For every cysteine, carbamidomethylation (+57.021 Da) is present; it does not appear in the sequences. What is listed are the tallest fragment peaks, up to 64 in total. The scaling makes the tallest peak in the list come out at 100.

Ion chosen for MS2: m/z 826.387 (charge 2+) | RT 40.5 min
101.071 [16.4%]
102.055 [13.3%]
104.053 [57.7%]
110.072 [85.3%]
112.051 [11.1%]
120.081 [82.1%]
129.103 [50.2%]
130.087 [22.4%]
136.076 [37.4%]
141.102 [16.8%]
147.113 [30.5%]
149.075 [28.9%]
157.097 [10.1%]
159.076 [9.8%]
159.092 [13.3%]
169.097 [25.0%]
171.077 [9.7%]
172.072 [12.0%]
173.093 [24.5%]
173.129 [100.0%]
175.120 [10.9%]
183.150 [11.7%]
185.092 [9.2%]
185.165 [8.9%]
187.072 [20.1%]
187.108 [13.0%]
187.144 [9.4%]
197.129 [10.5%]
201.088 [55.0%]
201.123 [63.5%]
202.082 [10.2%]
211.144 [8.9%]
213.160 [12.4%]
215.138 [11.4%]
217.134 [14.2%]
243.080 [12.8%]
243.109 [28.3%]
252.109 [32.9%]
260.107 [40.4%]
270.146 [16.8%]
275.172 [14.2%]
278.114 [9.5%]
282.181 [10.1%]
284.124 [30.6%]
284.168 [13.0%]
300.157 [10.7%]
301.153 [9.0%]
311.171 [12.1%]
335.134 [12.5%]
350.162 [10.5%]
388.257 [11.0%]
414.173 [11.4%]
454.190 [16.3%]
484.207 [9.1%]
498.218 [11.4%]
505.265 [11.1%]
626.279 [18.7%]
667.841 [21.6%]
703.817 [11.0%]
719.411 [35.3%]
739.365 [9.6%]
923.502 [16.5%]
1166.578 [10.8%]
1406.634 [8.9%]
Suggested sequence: GEMPADQGFPAYLGAK (prob. 90%)
Elemental formula: C74H110N18O23S
Calculated monoisotopic mass: 1650.7712 Da
Cleavages seen: 8 of 15
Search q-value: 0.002
Source protein: V-type proton ATPase catalytic subunit A (VMA1, P17255)
Taxon: Saccharomyces cerevisiae
Precursor neutral mass: 1650.759 Da
Termini: one end was not made by the enzyme
Stretches of unproven order: G1-E2, P4-A5, D6-Q7, G8-F9, P10-Y12, G14-A15
Identified fragments: 147.113 (y1), 275.172 (y3), 388.257 (y4), 719.411 (y7), 923.502 (y9), 1166.578 (y11), 667.841 (y13(2+)), 187.072 (b2), 129.103 (y1-H2O), 130.087 (y1-NH3), 201.123 (y2-NH3), 159.076 (a2), 284.124 (internal PAD), 101.071 (imm. Q), 102.055 (imm. E), 104.053 (imm. M), 120.081 (imm. F), 136.076 (imm. Y)

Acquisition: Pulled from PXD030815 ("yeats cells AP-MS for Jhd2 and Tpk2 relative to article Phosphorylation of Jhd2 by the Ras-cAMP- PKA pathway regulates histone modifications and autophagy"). The sample material stems from Saccharomyces cerevisiae. Conditions of this sample: material: affinity-purified protein complexes from cell lysate; medium: YPD rich medium; time: grown to OD600 1.0; extract: anti-FLAG or IgG bead affinity purification, on-bead trypsin digest. Enzyme used for proteolysis: trypsin. Data were collected with HCD fragmentation on Q Exactive HF.